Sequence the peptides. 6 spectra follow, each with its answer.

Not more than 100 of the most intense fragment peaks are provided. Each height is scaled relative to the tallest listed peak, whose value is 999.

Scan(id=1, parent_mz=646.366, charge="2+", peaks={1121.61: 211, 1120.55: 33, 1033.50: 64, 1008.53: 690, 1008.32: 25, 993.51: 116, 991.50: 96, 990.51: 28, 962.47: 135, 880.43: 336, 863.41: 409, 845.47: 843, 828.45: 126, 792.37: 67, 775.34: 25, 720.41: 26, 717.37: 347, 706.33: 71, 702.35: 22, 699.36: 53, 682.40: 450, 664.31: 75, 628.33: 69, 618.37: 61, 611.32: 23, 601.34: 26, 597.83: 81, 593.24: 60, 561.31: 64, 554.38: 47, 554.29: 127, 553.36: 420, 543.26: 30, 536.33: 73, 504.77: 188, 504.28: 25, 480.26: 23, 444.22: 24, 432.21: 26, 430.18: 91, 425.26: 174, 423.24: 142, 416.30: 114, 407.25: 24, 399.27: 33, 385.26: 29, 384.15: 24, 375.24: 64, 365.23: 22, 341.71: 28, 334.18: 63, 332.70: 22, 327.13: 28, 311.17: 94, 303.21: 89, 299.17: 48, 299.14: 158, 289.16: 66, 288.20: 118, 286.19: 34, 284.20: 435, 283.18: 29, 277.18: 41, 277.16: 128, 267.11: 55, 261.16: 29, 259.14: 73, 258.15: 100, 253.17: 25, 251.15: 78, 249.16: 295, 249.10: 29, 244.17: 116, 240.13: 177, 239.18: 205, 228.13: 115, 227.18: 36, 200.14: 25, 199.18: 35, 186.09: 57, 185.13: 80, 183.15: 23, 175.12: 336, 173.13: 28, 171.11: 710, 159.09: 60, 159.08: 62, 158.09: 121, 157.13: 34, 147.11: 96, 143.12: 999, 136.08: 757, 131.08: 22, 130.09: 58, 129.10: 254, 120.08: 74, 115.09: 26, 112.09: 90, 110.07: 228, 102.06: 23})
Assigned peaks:
147.11,y1 +K
303.21,y2 +R
416.30,y3 +L
553.36,y4 +H
682.40,y5 +E
341.71,y5++
845.47,y6 +Y
423.24,y6++
1008.53,y7 +Y
504.77,y7++
1121.61,y8 +L
561.31,y8++
171.11,b2 +GL
284.20,b3 +L
129.10,y1-H2O
130.09,y1-NH3
286.19,y2-NH3
399.27,y3-NH3
536.33,y4-NH3
332.70,y5-H2O++
990.51,y7-H2O
991.50,y7-NH3
143.12,a2
199.18,internal LL-CO
227.18,internal LL
249.10,internal EH-H2O
249.16,internal LY-CO
251.15,internal HL
267.11,internal EH
277.16,internal LY
299.14,internal YY-CO
327.13,internal YY
407.25,internal HLR
430.18,internal YEH
593.24,internal YYEH
102.06,Imm-E
110.07,Imm-H
112.09,Imm-R-NH3
136.08,Imm-Y
Possible sequences: {"GLLYYEHLRK": "fairly high"}
Molecular formula: C61H94N16O15
Calculated mass: 1290.7085 Da
Intensity explained: 62%
Source protein: Eukaryotic translation initiation factor 3 subunit C (nip-1, Q7SBD4)
Protein positions: 418-427
Neutral mass: 1290.717 Da
Order not shown by the fragments: G1-L2

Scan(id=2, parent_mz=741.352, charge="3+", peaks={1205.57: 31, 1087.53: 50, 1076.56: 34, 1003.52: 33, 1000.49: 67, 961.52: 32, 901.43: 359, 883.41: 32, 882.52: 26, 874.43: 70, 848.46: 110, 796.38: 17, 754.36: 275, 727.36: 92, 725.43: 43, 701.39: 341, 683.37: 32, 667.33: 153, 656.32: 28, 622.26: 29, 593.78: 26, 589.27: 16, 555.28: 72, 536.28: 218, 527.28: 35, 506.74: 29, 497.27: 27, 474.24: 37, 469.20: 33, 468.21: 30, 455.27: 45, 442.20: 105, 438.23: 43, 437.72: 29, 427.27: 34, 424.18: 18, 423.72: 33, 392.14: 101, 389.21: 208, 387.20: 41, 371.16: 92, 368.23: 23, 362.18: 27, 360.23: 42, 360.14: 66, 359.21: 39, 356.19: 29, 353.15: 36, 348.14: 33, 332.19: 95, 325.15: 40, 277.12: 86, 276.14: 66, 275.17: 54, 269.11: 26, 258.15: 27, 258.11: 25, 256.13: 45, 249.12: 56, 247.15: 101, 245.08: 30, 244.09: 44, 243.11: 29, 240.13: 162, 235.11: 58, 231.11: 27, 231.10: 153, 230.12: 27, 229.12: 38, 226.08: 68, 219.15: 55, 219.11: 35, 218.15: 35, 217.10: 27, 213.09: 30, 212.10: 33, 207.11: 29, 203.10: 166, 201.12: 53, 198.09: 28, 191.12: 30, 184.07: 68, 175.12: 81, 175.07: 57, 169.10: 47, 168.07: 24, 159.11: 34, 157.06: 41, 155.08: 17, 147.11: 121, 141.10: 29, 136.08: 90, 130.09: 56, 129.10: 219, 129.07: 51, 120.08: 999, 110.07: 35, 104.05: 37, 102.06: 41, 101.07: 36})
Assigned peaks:
147.11,y1 +K
218.15,y2 +A
275.17,y3 +G
332.19,y4 +G
389.21,y5 +G
536.28,y6 +F
667.33,y7 +M
754.36,y8 +S
901.43,y9 +F
1000.49,y10 +V
1087.53,y11 +S
231.10,b2 +TE
360.14,b3 +E
656.32,b6 +KPA
727.36,b7 +A
874.43,b8 +F
437.72,b8++
129.10,y1-H2O
130.09,y1-NH3
201.12,y2-NH3
258.15,y3-NH3
883.41,y9-H2O
213.09,b2-H2O
203.10,a2
101.07,internal GA-CO
129.07,internal GA
141.10,internal PA-CO
157.06,internal SS-H2O
169.10,internal PA
175.07,internal SS
191.12,internal AF-CO
207.11,internal FS-CO
217.10,internal FS-H2O
219.11,internal AF
219.15,internal VF-CO
235.11,internal FS
240.13,internal PAA
243.11,internal GGGA
247.15,internal VF
368.23,internal KPAA
387.20,internal PAAF
474.24,internal PAAFS
102.06,Imm-E
104.05,Imm-M
120.08,Imm-F
Possible sequences: {"TEEKPAAFSSSSVFSMFGGGAK": "high"}
Molecular formula: C98H148N24O33S
Calculated mass: 2221.0361 Da
Intensity explained: 63%
Source protein: Ran-specific GTPase-activating protein 1 (NCU00443, U9W553)
Protein positions: 25-46
Neutral mass: 2221.034 Da
Order not shown by the fragments: T1-E2, K4-A6

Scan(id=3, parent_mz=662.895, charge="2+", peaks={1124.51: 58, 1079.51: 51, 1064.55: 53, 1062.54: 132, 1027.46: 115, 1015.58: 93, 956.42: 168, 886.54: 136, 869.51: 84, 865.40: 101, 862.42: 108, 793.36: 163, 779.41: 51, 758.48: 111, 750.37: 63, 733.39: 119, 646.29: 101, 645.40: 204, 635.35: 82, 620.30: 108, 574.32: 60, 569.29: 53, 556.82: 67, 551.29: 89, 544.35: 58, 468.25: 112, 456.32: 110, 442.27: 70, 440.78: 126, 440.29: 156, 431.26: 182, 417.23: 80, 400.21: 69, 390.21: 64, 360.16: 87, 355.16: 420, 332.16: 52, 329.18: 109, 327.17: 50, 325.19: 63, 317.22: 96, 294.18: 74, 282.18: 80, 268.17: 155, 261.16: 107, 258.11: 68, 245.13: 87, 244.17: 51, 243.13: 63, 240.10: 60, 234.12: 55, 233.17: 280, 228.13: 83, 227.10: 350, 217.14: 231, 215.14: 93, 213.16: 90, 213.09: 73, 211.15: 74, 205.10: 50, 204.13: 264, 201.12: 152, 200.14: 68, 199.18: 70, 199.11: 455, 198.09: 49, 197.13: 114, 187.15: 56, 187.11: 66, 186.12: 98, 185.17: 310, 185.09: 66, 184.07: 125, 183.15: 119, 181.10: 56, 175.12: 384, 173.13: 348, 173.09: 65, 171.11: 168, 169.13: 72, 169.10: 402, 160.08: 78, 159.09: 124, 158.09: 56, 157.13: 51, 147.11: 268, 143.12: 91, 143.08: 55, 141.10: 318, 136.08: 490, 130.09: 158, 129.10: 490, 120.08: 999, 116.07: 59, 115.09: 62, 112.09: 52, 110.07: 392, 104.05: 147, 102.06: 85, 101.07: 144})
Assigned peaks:
147.11,y1 +K
204.13,y2 +G
317.22,y3 +I
431.26,y4 +N
544.35,y5 +I
645.40,y6 +T
758.48,y7 +I
886.54,y8 +Q
1015.58,y9 +E
556.82,y10++ +P
213.16,b2 +VL
129.10,y1-H2O
130.09,y1-NH3
186.12,y2-H2O
187.11,y2-NH3
869.51,y8-NH3
185.17,a2
101.07,Imm-Q
102.06,Imm-E
Possible sequences: {"VLPEQITINIGK": "high"}
Molecular formula: C60H105N15O18
Calculated mass: 1323.7762 Da
Intensity explained: 21%
Source protein: DNA topoisomerase I (NCU09118, V5IQ16)
Protein positions: 458-469
Neutral mass: 1323.775 Da
Order not shown by the fragments: V1-L2

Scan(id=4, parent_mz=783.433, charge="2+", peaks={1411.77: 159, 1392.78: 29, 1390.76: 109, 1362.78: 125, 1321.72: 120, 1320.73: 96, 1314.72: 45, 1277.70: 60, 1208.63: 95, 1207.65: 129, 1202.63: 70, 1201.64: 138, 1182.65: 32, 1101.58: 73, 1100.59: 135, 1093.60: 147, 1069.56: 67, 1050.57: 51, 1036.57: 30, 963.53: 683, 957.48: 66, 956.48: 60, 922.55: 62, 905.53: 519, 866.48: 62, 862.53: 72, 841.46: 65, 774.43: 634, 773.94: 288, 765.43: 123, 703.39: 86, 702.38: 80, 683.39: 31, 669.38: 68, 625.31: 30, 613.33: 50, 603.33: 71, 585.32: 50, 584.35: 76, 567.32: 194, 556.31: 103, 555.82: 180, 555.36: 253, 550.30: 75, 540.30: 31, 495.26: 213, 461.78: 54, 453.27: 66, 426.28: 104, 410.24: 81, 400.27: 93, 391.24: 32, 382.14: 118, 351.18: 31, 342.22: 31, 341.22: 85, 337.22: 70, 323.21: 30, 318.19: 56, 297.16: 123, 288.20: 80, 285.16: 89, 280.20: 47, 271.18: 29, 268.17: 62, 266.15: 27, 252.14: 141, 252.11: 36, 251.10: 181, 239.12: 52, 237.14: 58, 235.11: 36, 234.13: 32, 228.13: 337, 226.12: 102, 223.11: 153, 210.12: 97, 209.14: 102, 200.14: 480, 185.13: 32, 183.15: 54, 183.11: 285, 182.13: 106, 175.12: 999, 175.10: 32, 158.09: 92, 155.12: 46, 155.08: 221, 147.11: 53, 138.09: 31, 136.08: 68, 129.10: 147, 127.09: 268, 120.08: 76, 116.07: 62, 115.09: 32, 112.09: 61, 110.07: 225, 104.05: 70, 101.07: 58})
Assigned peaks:
175.12,y1 +R
288.20,y2 +L
866.48,y8
963.53,y9 +P
1100.59,y10 +H
1201.64,y11 +T
1314.72,y12 +I
1411.77,y13 +P
155.08,b2 +GP
252.14,b3 +P
603.33,b6 +ITH
158.09,y1-NH3
271.18,y2-NH3
234.13,b3-H2O
585.32,b6-H2O
127.09,a2
774.43,prec-H2O++
110.07,Imm-H
112.09,Imm-R-NH3
136.08,Imm-Y
Possible sequences: {"GPPITHPSAGISYLR": "fairly high"}
Molecular formula: C71H112N20O20
Calculated mass: 1564.8362 Da
Intensity explained: 35%
Source protein: Small ribosomal subunit protein bS1m (mrp51, A7UWX2)
Protein positions: 294-308
Neutral mass: 1564.851 Da
Order not shown by the fragments: G1-P2, S8-Y13

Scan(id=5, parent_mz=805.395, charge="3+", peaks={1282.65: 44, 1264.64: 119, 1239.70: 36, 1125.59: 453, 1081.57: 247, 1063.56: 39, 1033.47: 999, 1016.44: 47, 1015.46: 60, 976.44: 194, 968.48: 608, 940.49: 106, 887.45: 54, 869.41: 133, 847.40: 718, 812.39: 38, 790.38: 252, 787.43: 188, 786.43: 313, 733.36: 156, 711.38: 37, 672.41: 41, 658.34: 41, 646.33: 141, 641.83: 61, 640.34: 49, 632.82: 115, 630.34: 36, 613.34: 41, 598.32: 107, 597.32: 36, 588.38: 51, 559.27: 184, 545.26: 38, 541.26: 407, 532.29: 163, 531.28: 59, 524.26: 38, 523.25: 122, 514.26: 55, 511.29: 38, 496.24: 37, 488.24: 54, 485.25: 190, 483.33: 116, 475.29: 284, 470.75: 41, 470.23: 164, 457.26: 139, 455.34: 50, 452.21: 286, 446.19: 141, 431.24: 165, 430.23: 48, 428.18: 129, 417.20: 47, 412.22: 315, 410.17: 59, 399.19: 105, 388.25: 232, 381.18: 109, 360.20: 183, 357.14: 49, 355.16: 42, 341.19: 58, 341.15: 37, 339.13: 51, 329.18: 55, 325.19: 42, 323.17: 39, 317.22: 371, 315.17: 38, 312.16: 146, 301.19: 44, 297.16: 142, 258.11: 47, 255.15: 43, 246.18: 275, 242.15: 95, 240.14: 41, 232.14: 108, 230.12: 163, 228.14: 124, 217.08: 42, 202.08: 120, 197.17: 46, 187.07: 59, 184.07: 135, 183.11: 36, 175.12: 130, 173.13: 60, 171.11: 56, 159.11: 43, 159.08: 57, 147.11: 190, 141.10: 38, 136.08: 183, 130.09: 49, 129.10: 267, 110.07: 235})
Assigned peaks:
175.12,y1 +R
232.14,y2 +G
360.20,y4 +GA
431.24,y5 +A
532.29,y6 +T
646.33,y7 +N
733.36,y8 +S
790.38,y9 +G
847.40,y10 +G
976.44,y11 +E
1033.47,y12 +G
485.25,b4
812.39,b7 +PTE
869.41,b8 +G
968.48,b9 +V
1081.57,b10 +L
1282.65,b12 +NS
641.83,b12++
1015.46,y12-H2O
1016.44,y12-NH3
1063.56,b10-H2O
1264.64,b12-H2O
632.82,b12-H2O++
457.26,a4
940.49,a9
159.08,internal EG-CO
184.07,internal NS-H2O
187.07,internal EG
202.08,internal NS
228.14,internal LN
230.12,internal TAG
297.16,internal LNS-H2O
315.17,internal LNS
597.32,internal PTEGVL
110.07,Imm-H
136.08,Imm-Y
Possible sequences: {"YLAHPTEGVLNSVGEGGSNTAGAGR": "high"}
Molecular formula: C101H160N32O37
Calculated mass: 2413.1622 Da
Intensity explained: 48%
Source protein: Proteasome regulatory particle (rpn-7, Q7RZ97)
Protein positions: 54-78
Neutral mass: 2413.163 Da
Order not shown by the fragments: Y1-H4, P5-E7, N11-S12, G22-A23

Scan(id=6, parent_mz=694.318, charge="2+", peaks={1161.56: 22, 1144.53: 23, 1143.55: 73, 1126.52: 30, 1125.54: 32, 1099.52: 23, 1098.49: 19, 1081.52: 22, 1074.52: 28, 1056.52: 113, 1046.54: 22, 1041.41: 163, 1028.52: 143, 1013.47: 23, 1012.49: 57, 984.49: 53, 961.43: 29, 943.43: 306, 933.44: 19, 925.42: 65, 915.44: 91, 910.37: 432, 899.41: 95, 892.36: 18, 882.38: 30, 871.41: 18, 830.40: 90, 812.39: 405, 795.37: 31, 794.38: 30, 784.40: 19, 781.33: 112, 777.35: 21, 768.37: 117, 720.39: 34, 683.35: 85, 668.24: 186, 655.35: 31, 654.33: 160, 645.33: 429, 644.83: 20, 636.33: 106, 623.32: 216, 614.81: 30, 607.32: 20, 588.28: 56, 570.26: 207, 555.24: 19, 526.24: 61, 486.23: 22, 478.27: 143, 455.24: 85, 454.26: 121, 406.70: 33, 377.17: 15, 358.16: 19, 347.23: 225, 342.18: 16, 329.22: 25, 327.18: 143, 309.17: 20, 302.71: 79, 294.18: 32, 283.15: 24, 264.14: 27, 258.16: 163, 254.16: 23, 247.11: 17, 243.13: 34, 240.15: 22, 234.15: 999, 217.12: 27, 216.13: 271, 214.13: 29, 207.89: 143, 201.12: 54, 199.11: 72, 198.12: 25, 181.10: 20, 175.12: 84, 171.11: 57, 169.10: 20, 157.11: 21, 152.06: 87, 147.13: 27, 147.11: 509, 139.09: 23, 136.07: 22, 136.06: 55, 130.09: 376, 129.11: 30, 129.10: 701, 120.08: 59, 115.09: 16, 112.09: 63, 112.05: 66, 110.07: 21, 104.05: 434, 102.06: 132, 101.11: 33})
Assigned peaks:
147.11,y1 +K
234.15,y2 +S
347.23,y3 +L
478.27,y4 +M
607.32,y5 +E
720.39,y6 +L
258.16,b2 +RT
668.24,b5 +S[Phospho]QD
781.33,b6 +L
910.37,b7 +E
1041.41,b8 +M
129.10,y1-H2O
130.09,y1-NH3
216.13,y2-H2O
217.12,y2-NH3
329.22,y3-H2O
240.15,b2-H2O
327.18,b3-H3PO4
455.24,b4-H3PO4
570.26,b5-H3PO4
683.35,b6-H3PO4
342.18,b6-H3PO4++
812.39,b7-H3PO4
892.36,b7-H2O
406.70,b7-H3PO4++
943.43,b8-H3PO4
1056.52,b9-H3PO4
1143.55,b10-H3PO4
129.11,a1
882.38,a7
645.33,prec-H3PO4++
201.12,internal LS
243.13,internal LE
358.16,internal DLE
101.11,Imm-K
102.06,Imm-E
104.05,Imm-M
112.09,Imm-R-NH3
Possible sequences: {"RTS[Phospho]QDLEMLSK": "fairly high"}
Molecular formula: C53H95N16O23PS
Calculated mass: 1386.6214 Da
Intensity explained: 70%
Source protein: BZIP transcription factor (NCU00805, Q7SCT7)
Protein positions: 83-93
Neutral mass: 1386.621 Da
Order not shown by the fragments: R1-T2, S3-D5

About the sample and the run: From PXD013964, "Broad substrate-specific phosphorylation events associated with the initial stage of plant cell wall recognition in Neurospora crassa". The sample was sourced from Neurospora crassa. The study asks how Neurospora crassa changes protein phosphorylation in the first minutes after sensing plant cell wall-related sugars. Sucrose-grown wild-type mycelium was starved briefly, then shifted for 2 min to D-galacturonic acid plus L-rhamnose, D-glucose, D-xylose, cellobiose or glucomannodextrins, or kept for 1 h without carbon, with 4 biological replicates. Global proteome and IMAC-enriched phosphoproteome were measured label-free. Cleaved with trypsin. Recorded on Q Exactive.